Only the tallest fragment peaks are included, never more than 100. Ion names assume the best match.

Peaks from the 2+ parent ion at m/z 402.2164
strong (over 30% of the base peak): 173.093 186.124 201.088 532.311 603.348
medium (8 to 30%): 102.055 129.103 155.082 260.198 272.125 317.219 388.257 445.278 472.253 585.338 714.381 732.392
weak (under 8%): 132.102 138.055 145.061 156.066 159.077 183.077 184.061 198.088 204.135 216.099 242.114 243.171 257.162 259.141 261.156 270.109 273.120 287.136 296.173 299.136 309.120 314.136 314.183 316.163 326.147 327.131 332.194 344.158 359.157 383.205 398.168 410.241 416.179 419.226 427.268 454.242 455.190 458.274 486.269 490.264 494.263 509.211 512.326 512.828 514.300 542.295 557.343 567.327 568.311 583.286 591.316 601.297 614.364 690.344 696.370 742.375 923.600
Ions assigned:
260.20 y2+ +LK
317.22 y3+ +G
445.28 y4+ +Q
532.31 y5+ +S
603.35 y6+ +A
201.09 b2+ +EA
272.13 b3+ +A
359.16 b4+ +S
129.10 y1-H2O+
243.17 y2-NH3+
427.27 y4-H2O+
514.30 y5-H2O+
585.34 y6-H2O+
183.08 b2-H2O+
102.06 a1+
173.09 a2+
159.08 internal AS
198.09 internal SQ-H2O
216.10 internal SQ
273.12 internal SQG
287.14 internal ASQ
344.16 internal ASQG
Candidate peptides:
- EAASQGLK [toss-up, 60%]
- AEASQGLK [toss-up, 40%]
Measured neutral mass: 802.418 Da

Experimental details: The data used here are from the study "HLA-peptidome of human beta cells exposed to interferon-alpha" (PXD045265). Sample species: Homo sapiens. Immunopeptidomics of the human ECN90 beta-cell line, resting or exposed to interferon-alpha, to see how the cytokine changes the HLA class I peptide repertoire. Only interferon-alpha-treated runs are present in this subset, with biological replicates split into odd and even HPLC fractions. Conditions of this sample: strain: ECN90 beta-cell line; material: pancreatic beta cells; treatment: interferon-alpha; fraction: even HPLC fractions pool. Protease digestion: not performed. Instrument for these spectra: Q Exactive HF.